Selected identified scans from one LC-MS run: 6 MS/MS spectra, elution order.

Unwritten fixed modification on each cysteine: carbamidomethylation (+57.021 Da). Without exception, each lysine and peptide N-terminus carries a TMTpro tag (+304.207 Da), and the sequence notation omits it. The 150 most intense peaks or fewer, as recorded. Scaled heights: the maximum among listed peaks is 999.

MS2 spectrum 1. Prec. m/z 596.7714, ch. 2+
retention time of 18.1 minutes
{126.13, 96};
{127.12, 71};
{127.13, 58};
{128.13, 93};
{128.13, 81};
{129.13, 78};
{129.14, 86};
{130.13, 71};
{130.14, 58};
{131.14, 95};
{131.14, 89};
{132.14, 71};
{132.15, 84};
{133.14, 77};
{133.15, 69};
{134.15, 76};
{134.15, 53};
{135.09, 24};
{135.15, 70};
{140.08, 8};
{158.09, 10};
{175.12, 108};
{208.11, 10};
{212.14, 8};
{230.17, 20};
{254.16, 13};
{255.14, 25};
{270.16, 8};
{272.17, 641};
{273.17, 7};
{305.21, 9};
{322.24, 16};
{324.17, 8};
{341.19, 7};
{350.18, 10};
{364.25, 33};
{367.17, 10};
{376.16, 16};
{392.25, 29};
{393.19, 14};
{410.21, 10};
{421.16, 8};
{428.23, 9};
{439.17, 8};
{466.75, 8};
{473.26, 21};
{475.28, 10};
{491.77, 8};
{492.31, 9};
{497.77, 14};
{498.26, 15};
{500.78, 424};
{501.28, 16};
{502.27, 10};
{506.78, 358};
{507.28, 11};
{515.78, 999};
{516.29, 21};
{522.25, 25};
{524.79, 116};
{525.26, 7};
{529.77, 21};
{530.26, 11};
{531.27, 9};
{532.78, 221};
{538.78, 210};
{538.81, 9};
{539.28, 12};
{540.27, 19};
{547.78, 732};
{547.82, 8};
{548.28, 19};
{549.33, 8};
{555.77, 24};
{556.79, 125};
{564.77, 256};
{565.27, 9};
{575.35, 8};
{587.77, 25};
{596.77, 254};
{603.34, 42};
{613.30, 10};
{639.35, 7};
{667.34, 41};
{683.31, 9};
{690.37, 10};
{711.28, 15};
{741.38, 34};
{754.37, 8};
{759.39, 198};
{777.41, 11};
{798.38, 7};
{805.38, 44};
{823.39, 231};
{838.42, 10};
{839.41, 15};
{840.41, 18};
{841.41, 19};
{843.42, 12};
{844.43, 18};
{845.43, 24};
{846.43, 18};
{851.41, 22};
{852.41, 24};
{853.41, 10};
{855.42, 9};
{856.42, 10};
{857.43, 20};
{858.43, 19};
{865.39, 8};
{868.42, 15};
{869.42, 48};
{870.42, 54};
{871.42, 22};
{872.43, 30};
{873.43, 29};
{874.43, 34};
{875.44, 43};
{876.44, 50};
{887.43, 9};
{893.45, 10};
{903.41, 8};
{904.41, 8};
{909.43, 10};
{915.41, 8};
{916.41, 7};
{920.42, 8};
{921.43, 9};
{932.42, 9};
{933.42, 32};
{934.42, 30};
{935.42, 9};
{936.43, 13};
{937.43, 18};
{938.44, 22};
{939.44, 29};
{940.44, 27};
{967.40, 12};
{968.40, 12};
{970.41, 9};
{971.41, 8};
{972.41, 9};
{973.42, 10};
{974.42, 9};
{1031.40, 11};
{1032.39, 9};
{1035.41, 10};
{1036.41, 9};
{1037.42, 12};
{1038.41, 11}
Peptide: SM[+15.9949]QSS[+79.9663]PR [highly likely]
Assigned peaks: 126.13 reporter; 127.12 reporter; 127.13 reporter; 128.13 reporter; 128.13 reporter; 129.13 reporter; 129.14 reporter; 130.13 reporter; 130.14 reporter; 131.14 reporter; 131.14 reporter; 132.14 reporter; 132.15 reporter; 133.14 reporter; 133.15 reporter; 134.15 reporter; 134.15 reporter; 135.15 reporter; 158.09 y1-NH3; 175.12 y1; 254.16 y2-H2O; 255.14 y2-NH3; 272.17 y2; 273.17 y2 iso1; 305.21 cleaved tag; 341.19 y3-H3PO4; 364.25 a1; 392.25 b1; 421.16 y3-H2O; 428.23 y4-H3PO4; 439.17 y3; 475.28 b2-CH4SO; 547.78 precursor-H3PO4++; 548.28 precursor-H3PO4++ iso1; 564.77 precursor-CH4SO++; 565.27 precursor-CH4SO++ iso1; 587.77 precursor-H2O++; 596.77 precursor++; 603.34 b3-CH4SO; 639.35 a3; 667.34 b3; 690.37 b4-CH4SO; 754.37 b4; 823.39 b5-H3PO4

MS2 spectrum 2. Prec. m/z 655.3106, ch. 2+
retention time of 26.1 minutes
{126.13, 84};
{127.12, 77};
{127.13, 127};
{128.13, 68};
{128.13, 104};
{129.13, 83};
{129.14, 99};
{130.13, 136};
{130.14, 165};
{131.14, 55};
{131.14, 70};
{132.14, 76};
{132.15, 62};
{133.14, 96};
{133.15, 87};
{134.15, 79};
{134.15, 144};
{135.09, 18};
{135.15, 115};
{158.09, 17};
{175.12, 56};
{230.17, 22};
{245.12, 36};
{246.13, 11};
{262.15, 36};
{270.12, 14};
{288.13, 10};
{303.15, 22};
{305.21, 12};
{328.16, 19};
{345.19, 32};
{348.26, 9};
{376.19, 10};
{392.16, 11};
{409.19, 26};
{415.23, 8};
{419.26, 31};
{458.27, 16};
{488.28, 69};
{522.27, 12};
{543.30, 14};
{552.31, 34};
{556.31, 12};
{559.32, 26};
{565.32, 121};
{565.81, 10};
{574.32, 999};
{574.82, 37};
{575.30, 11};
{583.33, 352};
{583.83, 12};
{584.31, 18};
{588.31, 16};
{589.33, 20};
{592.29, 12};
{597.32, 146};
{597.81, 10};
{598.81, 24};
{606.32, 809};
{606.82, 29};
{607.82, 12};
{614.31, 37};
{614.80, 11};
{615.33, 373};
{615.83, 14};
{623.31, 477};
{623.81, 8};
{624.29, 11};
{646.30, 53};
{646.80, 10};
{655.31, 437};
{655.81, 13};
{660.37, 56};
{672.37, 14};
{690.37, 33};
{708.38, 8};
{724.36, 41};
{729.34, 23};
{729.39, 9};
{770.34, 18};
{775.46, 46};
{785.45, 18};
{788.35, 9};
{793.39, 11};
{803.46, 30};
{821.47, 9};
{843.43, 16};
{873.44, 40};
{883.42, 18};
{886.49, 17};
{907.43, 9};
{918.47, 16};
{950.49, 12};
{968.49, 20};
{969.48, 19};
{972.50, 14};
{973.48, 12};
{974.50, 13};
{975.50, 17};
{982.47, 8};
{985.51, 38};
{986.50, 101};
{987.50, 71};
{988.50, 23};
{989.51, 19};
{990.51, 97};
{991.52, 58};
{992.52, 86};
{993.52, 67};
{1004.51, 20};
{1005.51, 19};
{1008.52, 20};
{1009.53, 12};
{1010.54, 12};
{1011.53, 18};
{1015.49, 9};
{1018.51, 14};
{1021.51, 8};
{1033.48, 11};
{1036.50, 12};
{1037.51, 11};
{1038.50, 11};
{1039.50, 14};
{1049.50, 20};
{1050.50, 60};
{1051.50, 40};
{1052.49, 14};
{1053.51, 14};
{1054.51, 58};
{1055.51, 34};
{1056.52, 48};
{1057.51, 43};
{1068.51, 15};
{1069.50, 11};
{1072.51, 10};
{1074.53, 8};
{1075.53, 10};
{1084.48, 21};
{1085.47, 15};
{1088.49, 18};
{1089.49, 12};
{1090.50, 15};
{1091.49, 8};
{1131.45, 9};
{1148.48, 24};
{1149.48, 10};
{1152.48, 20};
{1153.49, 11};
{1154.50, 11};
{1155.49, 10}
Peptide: NS[+79.9663]TTIM[+15.9949]SR [almost certain]
Assigned peaks: 126.13 reporter; 127.12 reporter; 127.13 reporter; 128.13 reporter; 128.13 reporter; 129.13 reporter; 129.14 reporter; 130.13 reporter; 130.14 reporter; 131.14 reporter; 131.14 reporter; 132.14 reporter; 132.15 reporter; 133.14 reporter; 133.15 reporter; 134.15 reporter; 134.15 reporter; 135.15 reporter; 158.09 y1-NH3; 175.12 y1; 245.12 y2-NH3; 262.15 y2; 303.15 y5-H2O++; 305.21 cleaved tag; 345.19 y3-CH4SO; 392.16 y3-NH3; 409.19 y3; 419.26 b1; 458.27 y4-CH4SO; 488.28 b2-H3PO4; 522.27 y4; 559.32 y5-CH4SO; 589.33 b3-H3PO4; 606.32 precursor-H3PO4++; 606.82 precursor-H3PO4++ iso1; 623.31 y5; 646.30 precursor-H2O++; 646.80 precursor-NH3++; 655.31 precursor++; 655.81 precursor++ iso1; 660.37 y6-CH4SO; 690.37 b4-H3PO4; 724.36 y6; 770.34 b4-H2O; 788.35 b4; 793.39 y7-H3PO4; 803.46 b5-H3PO4; 883.42 b5-H2O; 950.49 b6-H3PO4

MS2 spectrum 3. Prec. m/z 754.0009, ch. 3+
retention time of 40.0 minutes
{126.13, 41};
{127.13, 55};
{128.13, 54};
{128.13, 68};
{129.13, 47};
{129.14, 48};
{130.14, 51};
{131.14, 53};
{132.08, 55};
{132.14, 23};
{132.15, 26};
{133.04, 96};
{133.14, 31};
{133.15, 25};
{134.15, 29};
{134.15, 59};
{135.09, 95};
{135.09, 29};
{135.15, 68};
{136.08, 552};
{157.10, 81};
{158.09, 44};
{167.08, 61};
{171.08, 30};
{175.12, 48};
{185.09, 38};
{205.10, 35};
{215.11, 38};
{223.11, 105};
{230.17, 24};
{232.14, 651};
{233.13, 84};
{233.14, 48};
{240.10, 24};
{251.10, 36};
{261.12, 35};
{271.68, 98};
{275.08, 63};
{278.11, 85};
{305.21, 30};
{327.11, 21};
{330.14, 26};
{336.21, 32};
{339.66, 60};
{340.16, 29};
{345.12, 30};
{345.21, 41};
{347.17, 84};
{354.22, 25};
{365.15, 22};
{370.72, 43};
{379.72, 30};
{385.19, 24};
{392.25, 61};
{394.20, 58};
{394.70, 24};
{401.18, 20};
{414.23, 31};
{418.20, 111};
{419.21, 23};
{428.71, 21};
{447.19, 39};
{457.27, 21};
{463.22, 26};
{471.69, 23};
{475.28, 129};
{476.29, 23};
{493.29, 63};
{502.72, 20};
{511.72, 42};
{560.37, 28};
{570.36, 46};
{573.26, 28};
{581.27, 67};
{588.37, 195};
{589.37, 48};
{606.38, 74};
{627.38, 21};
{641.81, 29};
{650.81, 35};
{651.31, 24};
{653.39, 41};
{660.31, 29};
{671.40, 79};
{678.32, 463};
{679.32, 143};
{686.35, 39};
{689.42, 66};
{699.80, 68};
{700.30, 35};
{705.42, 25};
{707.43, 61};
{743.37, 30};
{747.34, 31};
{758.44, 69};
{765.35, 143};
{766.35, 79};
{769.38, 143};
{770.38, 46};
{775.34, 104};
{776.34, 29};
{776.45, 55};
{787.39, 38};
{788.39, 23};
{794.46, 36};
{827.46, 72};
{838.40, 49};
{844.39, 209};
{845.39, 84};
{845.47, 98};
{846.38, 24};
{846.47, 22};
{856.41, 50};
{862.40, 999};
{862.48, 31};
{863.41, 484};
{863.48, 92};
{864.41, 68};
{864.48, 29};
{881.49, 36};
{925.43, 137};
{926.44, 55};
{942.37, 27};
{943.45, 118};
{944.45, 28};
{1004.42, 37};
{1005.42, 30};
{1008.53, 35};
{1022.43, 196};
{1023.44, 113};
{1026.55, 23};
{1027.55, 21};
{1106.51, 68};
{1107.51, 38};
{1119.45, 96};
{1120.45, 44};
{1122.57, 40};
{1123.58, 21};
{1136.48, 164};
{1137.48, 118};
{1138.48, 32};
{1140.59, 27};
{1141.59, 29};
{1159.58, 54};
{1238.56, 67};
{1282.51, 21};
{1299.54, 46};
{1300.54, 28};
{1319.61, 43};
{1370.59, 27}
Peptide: ST[+79.9663]LTSSYNCPSPYADGR [highly likely]; alternatively STLT[+79.9663]SSYNCPSPYADGR [less likely]
Assigned peaks (top candidate): 126.13 reporter; 127.13 reporter; 128.13 reporter; 128.13 reporter; 129.13 reporter; 129.14 reporter; 130.14 reporter; 131.14 reporter; 132.14 reporter; 132.15 reporter; 133.04 C(cam) immonium; 133.14 reporter; 133.15 reporter; 134.15 reporter; 134.15 reporter; 135.15 reporter; 136.08 Y immonium; 157.10 int. PS-CO; 158.09 y1-NH3; 167.08 int. PS-H2O; 175.12 y1; 185.09 int. PS; 215.11 y2-NH3; 223.11 int. SY-CO; 232.14 y2; 233.13 int. PY-CO; 233.14 y2 iso1; 251.10 int. SY; 261.12 int. PY; 275.08 int. NC; 278.11 int. YN; 305.21 cleaved tag; 327.11 int. CPS-H2O; 330.14 y3-NH3; 339.66 y6++; 340.16 y6++ iso1; 345.12 int. CPS; 347.17 y3; 365.15 int. SYN; 392.25 b1; 401.18 y4-NH3; 418.20 y4; 419.21 y4 iso1; 447.19 int. PYAD; 475.28 b2-H3PO4; 476.29 b2-H3PO4 iso1; 502.72 y9-H2O++; 511.72 y9++; 573.26 b2; 581.27 y5; 588.37 b3-H3PO4; 589.37 b3-H3PO4 iso1; 660.31 y6-H2O; 678.32 y6; 679.32 y6 iso1; 686.35 b3; 689.42 b4-H3PO4; 747.34 y7-H2O; 765.35 y7; 766.35 y7 iso1; 769.38 b4-H2O; 770.38 b4-H2O iso1; 776.45 b5-H3PO4; 787.39 b4; 788.39 b4 iso1; 844.39 y8-H2O; 845.39 y8-H2O iso1; 856.41 b5-H2O; 862.40 y8; 863.41 y8 iso1; 863.48 b6-H3PO4; 864.41 y8 iso2; 864.48 b6-H3PO4 iso1; 943.45 b6-H2O; 944.45 b6-H2O iso1; 1004.42 y9-H2O; 1005.42 y9-H2O iso1; 1022.43 y9; 1023.44 y9 iso1; 1106.51 b7-H2O; 1107.51 b7-H2O iso1; 1119.45 y10-NH3; 1120.45 y10-NH3 iso1; 1136.48 y10; 1137.48 y10 iso1; 1138.48 y10 iso2; 1140.59 b8-H3PO4; 1141.59 b8-H3PO4 iso1; 1238.56 b8; 1282.51 y11-NH3; 1299.54 y11; 1300.54 y11 iso1

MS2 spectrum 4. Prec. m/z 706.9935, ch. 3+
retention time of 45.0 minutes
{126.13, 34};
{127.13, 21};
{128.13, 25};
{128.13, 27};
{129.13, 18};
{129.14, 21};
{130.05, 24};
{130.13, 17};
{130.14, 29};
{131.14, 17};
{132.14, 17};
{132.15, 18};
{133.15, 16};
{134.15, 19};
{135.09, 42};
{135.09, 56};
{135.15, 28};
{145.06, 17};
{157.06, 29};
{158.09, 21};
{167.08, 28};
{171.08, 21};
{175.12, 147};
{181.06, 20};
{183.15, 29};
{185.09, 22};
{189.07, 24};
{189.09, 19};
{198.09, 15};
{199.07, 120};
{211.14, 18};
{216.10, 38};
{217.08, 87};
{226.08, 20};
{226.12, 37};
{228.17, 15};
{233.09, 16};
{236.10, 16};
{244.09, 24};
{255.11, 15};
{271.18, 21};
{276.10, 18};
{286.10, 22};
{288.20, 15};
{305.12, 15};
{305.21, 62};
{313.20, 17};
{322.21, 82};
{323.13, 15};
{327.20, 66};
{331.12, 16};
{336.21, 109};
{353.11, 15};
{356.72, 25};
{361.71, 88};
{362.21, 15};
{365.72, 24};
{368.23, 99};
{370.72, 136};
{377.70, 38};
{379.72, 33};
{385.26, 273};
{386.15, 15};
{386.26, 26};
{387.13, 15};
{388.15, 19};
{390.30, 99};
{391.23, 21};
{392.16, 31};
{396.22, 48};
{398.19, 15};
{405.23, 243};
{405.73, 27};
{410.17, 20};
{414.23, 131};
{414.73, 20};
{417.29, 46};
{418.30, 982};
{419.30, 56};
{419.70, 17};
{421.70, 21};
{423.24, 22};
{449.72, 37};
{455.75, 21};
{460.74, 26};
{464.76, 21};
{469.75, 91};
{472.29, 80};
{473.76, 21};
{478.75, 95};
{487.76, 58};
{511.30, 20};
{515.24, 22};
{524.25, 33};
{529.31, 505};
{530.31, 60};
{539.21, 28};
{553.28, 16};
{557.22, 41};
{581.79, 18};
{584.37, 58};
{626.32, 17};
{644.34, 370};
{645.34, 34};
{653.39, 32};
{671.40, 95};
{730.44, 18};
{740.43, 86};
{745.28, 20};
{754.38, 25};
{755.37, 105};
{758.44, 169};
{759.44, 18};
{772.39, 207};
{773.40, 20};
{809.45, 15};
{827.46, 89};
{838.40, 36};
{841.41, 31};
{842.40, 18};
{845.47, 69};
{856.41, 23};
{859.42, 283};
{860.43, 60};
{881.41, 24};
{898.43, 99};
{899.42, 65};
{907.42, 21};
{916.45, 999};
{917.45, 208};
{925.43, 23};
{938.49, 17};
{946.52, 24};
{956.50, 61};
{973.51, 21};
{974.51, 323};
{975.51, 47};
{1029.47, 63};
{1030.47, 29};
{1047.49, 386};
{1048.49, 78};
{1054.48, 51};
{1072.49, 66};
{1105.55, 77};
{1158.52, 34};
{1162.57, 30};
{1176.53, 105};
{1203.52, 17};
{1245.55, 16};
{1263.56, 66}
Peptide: LPS[+79.9663]SSSEMGSQDGSPLR [highly likely]; alternatively LPSS[+79.9663]SSEMGSQDGSPLR [less likely]
Assigned peaks (top candidate): 126.13 reporter; 127.13 reporter; 128.13 reporter; 128.13 reporter; 129.13 reporter; 129.14 reporter; 130.13 reporter; 130.14 reporter; 131.14 reporter; 132.14 reporter; 132.15 reporter; 133.15 reporter; 134.15 reporter; 135.15 reporter; 145.06 int. GS; 158.09 y1-NH3; 167.08 int. SP-H2O; 175.12 y1; 183.15 int. PL-CO; 185.09 int. SP; 189.07 int. MG; 189.09 int. SE-CO; 198.09 int. SQ-H2O; 199.07 int. SE-H2O; 211.14 int. PL; 216.10 int. SQ; 217.08 int. SE; 244.09 int. QD; 271.18 y2-NH3; 276.10 int. MGS; 288.20 y2; 305.21 cleaved tag; 331.12 int. SQD; 368.23 y3-NH3; 377.70 y7-H2O++; 385.26 y3; 386.26 y3 iso1; 388.15 int. GSQD; 390.30 a1; 418.30 b1; 419.30 b1 iso1; 421.70 y8-NH3++; 449.72 y9-H2O++; 472.29 y4; 511.30 y5-H2O; 515.24 y10-H2O++; 524.25 y10++; 529.31 y5; 530.31 y5 iso1; 584.37 b3-H3PO4; 626.32 y6-H2O; 644.34 y6; 645.34 y6 iso1; 671.40 b4-H3PO4; 754.38 y7-H2O; 755.37 y7-NH3; 758.44 b5-H3PO4; 759.44 b5-H3PO4 iso1; 772.39 y7; 773.40 y7 iso1; 838.40 b5-H2O; 841.41 y8-H2O; 842.40 y8-NH3; 845.47 b6-H3PO4; 856.41 b5; 859.42 y8; 860.43 y8 iso1; 898.43 y9-H2O; 899.42 y9-NH3; 916.45 y9; 917.45 y9 iso1; 925.43 b6-H2O; 974.51 b7-H3PO4; 975.51 b7-H3PO4 iso1; 1029.47 y10-H2O; 1047.49 y10; 1048.49 y10 iso1; 1054.48 b7-H2O; 1072.49 b7; 1105.55 b8-H3PO4; 1158.52 y11-H2O; 1162.57 b9-H3PO4; 1176.53 y11; 1203.52 b8; 1245.55 y12-H2O; 1263.56 y12

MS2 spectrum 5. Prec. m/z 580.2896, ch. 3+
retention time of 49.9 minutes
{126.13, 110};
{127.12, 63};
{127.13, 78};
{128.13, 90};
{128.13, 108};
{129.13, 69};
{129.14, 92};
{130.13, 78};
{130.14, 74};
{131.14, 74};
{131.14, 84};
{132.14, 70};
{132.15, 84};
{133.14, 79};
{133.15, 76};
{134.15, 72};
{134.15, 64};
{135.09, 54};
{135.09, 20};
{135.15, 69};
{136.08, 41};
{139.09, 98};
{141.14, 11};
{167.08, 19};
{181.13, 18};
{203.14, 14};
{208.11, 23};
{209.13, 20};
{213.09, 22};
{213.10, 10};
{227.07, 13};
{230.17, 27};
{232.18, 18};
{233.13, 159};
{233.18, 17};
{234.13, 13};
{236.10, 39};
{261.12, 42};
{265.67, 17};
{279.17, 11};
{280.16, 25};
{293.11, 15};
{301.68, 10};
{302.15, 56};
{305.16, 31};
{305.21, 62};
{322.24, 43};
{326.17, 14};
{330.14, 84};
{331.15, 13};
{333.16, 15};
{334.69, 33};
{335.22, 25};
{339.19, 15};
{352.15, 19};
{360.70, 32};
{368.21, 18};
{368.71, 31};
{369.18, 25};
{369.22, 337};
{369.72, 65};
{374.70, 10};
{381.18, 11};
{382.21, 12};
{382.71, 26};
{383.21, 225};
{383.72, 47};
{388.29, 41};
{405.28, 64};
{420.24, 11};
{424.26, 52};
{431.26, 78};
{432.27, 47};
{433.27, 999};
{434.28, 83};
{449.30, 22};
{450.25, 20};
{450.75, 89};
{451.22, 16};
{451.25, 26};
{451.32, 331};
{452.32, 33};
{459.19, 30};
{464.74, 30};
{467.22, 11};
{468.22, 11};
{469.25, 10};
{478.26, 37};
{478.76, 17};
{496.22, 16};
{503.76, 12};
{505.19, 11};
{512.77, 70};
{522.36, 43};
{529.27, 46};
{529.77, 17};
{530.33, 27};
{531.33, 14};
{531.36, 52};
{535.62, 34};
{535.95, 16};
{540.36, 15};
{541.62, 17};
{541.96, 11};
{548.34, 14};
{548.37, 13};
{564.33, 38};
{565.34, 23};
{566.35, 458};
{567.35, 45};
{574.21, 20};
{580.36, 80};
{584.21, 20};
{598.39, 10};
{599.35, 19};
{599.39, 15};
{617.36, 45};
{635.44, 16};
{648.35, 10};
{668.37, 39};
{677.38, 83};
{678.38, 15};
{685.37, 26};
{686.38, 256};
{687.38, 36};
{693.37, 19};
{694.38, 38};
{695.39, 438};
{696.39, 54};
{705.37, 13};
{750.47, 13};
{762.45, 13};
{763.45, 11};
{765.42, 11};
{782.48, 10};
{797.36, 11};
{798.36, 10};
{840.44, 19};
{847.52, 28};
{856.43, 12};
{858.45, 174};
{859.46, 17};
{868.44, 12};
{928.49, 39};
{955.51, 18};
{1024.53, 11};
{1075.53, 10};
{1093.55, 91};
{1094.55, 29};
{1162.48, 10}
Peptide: QPSS[+79.9663]PYEDK [almost certain]
Assigned peaks: 126.13 reporter; 127.12 reporter; 127.13 reporter; 128.13 reporter; 128.13 reporter; 129.13 reporter; 129.14 reporter; 130.13 reporter; 130.14 reporter; 131.14 reporter; 131.14 reporter; 132.14 reporter; 132.15 reporter; 133.14 reporter; 133.15 reporter; 134.15 reporter; 134.15 reporter; 135.15 reporter; 136.08 Y immonium; 233.13 int. PY-CO; 234.13 int. PY-CO iso1; 261.12 int. PY; 293.11 int. YE; 305.21 cleaved tag; 339.19 y3-H2O++; 405.28 a1; 433.27 b1; 434.28 b1 iso1; 451.32 y1; 452.32 y1 iso1; 469.25 y5-H2O++; 478.26 y5++; 478.76 y5++ iso1; 505.19 int. PYED; 512.77 y6-H3PO4++; 530.33 b2; 531.33 b2 iso1; 548.34 y2-H2O; 566.35 y2; 567.35 y2 iso1; 599.35 b3-H2O; 617.36 b3; 677.38 y3-H2O; 678.38 y3-H2O iso1; 686.38 b4-H3PO4; 687.38 b4-H3PO4 iso1; 695.39 y3; 696.39 y3 iso1; 840.44 y4-H2O; 858.45 y4; 859.46 y4 iso1; 955.51 y5; 1024.53 y6-H3PO4; 1075.53 b7-H3PO4

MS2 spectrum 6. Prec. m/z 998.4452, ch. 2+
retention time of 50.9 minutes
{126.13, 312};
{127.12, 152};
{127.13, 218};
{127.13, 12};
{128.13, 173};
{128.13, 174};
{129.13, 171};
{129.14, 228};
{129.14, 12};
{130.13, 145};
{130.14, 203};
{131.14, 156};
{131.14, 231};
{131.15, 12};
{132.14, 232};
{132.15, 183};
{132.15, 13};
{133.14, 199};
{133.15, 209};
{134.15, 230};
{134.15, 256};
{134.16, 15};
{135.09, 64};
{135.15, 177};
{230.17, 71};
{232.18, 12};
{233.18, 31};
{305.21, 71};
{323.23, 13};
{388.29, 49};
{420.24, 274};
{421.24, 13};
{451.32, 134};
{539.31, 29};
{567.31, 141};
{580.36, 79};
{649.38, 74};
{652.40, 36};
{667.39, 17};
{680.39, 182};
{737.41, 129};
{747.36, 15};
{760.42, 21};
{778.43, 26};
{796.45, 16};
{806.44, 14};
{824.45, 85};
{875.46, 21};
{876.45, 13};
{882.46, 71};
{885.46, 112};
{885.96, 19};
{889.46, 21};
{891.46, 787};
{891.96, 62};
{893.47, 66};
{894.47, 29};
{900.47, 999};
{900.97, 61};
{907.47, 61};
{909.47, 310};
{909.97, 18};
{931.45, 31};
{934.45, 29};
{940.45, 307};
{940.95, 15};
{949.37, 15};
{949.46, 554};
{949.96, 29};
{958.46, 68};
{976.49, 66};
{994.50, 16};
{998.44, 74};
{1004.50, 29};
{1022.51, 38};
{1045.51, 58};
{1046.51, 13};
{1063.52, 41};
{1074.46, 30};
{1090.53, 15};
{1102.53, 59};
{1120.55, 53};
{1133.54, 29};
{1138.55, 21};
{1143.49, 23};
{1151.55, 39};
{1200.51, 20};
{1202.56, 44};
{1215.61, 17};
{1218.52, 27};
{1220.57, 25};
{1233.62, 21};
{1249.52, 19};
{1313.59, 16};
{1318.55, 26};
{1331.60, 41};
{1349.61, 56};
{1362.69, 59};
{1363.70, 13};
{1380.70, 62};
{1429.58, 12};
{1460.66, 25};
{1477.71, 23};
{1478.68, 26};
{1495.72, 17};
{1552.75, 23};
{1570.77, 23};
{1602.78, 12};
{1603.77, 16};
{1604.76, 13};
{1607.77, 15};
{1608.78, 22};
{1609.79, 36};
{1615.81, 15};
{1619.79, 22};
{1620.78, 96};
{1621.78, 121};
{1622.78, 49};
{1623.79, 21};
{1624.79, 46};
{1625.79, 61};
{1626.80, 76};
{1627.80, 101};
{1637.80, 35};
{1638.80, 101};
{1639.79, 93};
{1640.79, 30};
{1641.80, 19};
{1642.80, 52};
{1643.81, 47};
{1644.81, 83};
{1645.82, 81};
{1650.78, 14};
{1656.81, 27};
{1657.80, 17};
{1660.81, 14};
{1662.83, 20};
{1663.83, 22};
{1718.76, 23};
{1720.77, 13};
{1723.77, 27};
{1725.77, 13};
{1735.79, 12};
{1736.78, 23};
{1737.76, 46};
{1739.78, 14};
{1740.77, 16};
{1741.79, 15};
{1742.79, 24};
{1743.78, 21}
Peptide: DFLGSS[+79.9663]EES[+79.9663]EK [highly likely]; alternatively DFLGS[+79.9663]SEES[+79.9663]EK [less likely]
Assigned peaks (top candidate): 126.13 reporter; 127.12 reporter; 127.13 reporter; 127.13 reporter; 128.13 reporter; 128.13 reporter; 129.13 reporter; 129.14 reporter; 129.14 reporter; 130.13 reporter; 130.14 reporter; 131.14 reporter; 131.14 reporter; 131.15 reporter; 132.14 reporter; 132.15 reporter; 132.15 reporter; 133.14 reporter; 133.15 reporter; 134.15 reporter; 134.15 reporter; 134.16 reporter; 135.15 reporter; 305.21 cleaved tag; 420.24 b1; 421.24 b1 iso1; 451.32 y1; 539.31 a2; 567.31 b2; 580.36 y2; 649.38 y3-H3PO4; 652.40 a3; 680.39 b3; 737.41 b4; 747.36 y3; 778.43 y4-H3PO4; 796.45 a5; 806.44 b5-H2O; 824.45 b5; 893.47 b6-H3PO4; 894.47 b6-H3PO4 iso1; 907.47 y5-H3PO4; 949.46 precursor-H3PO4++; 949.96 precursor-H3PO4++ iso1; 998.44 precursor++; 1022.51 b7-H3PO4; 1074.46 y6-H3PO4; 1151.55 b8-H3PO4; 1218.52 y8-H3PO4; 1249.52 b8; 1318.55 b9-H3PO4; 1331.60 y9-H3PO4; 1429.58 y9; 1478.68 y10-H3PO4

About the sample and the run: In terms of species, the sample is from Homo sapiens. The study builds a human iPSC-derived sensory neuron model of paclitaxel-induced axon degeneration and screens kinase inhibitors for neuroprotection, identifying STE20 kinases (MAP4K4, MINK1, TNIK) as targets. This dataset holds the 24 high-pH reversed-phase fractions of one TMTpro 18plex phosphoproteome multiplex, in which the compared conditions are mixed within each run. Sample details: run type: fraction series; extract: Fe-NTA phosphopeptide enrichment; fraction: 23. Proteolysis was carried out with trypsin. Fragment spectra were generated by HCD and measured on Orbitrap Ascend.